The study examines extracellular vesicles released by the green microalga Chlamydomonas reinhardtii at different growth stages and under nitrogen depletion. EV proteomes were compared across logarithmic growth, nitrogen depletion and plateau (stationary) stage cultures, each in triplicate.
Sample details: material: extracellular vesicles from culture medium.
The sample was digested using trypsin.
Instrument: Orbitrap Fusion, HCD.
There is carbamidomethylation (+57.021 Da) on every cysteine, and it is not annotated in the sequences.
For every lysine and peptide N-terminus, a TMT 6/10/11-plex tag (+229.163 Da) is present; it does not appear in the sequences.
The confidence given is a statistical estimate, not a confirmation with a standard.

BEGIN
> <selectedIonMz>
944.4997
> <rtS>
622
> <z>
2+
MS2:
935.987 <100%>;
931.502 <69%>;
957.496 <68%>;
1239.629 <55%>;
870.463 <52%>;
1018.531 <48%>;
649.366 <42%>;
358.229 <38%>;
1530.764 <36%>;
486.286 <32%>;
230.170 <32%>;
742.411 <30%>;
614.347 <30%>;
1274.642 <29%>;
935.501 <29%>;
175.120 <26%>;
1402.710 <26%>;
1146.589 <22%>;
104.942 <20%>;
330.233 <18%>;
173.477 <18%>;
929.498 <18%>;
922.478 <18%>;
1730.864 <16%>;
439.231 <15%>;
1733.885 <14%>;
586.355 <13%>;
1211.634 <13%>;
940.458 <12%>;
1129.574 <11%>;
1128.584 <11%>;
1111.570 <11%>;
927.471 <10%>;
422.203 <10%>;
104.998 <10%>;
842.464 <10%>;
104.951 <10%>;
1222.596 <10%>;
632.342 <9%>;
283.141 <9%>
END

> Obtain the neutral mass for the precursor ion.
It is 1886.985 Da, since (m/z − 1.00728) × 2 gives that value.

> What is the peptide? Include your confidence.
1. QQQQQSPGQPITYR (confidence 99%)

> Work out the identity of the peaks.
175.120 y1, 230.170 whole tag, 283.141 int. PGQ, 330.233 a1, 358.229 b1, 422.203 y3-NH3, 439.231 y3, 486.286 b2, 586.355 a3, 614.347 b3, 632.342 y5-NH3, 649.366 y5, 742.411 b4, 842.464 a5, 870.463 b5, 929.498 a6, 931.502 y8, 935.501 p-H2O^2, 935.987 p-NH3^2, 957.496 b6, 1018.531 y9, 1111.570 b8, 1128.584 y10-H2O, 1129.574 y10-NH3, 1146.589 y10, 1211.634 a9, 1222.596 b9-NH3, 1239.629 b9, 1274.642 y11, 1402.710 y12, 1530.764 y13

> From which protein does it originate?
Peptidase C14 caspase domain-containing protein (CHLRE_03g184700v5, A8IRH4), residues 361 to 374.